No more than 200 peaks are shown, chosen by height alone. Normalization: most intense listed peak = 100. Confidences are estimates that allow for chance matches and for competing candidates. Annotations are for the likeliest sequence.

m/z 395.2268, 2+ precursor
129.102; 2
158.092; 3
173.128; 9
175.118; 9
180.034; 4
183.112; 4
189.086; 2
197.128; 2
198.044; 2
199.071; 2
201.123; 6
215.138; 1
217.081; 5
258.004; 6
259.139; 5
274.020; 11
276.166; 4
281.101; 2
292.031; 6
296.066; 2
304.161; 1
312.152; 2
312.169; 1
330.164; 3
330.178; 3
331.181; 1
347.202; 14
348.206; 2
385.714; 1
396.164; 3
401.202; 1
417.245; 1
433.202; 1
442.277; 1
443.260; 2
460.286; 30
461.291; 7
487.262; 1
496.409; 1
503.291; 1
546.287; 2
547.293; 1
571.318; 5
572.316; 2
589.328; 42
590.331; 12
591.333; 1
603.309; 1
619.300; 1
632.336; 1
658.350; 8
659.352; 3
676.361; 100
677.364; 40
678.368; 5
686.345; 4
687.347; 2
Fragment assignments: y1 +R = 175.118, y2 +T = 276.166, y3 +A = 347.202, y4 +L = 460.286, y5 +E = 589.328, y6 +S = 676.361, b2 +IS = 201.123, b3 +E = 330.164, y1-NH3 = 158.092, y2-NH3 = 259.139, y3-NH3 = 330.178, y4-H2O = 442.277, y4-NH3 = 443.260, y5-H2O = 571.318, y6-H2O = 658.350, b2-H2O = 183.112, b3-H2O = 312.152, a2 = 173.128, SE-CO internal = 189.086, SE-H2O internal = 199.071, SE internal = 217.081, SELA internal = 401.202, y3-NH3 iso1 = 331.181, y3 iso1 = 348.206, y4 iso1 = 461.291, y5-H2O iso1 = 572.316, y5 iso1 = 590.331, y5 iso2 = 591.333, y6-H2O iso1 = 659.352, y6 iso1 = 677.364, y6 iso2 = 678.368
Call: ISELATR (confidence 99%)
Modified residues: none
Calculated monoisotopic mass: 788.4392 Da
Bonds covered: 6 of 6
From protein: Dynein heavy chain (SS50377_11591, V6LUK7)
Residues: 1666-1672
Residues the ladder does not order: none

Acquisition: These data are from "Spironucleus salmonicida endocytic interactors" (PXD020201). The sample was prepared from Spironucleus salmonicida. Conditions of this sample: extract: native anti-HA co-immunoprecipitation eluate. Proteolysis: trypsin. The instrument used was Orbitrap Fusion Lumos.